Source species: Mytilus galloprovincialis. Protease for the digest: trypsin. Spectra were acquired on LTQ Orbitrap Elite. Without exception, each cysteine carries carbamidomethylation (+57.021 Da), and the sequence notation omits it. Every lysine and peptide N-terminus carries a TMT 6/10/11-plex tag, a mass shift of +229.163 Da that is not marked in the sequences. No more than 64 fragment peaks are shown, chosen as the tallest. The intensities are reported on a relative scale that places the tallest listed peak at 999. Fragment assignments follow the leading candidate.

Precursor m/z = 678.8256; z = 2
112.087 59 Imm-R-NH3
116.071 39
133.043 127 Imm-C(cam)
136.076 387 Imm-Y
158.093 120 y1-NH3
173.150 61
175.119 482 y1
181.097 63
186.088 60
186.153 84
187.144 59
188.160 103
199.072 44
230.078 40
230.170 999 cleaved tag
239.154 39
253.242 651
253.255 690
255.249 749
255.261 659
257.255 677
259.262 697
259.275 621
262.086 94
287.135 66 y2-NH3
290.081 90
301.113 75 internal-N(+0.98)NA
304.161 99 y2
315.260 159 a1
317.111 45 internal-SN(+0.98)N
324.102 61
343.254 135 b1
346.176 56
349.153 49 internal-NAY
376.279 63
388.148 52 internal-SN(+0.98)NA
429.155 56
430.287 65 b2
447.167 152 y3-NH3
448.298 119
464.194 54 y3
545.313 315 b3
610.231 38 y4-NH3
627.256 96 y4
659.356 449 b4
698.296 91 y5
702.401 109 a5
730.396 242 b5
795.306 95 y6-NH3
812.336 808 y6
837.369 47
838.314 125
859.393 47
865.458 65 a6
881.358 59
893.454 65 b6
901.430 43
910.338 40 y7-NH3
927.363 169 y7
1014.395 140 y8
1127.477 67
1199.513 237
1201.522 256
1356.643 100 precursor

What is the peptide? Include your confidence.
{"LSN(+0.98)NAYCER": "99%"}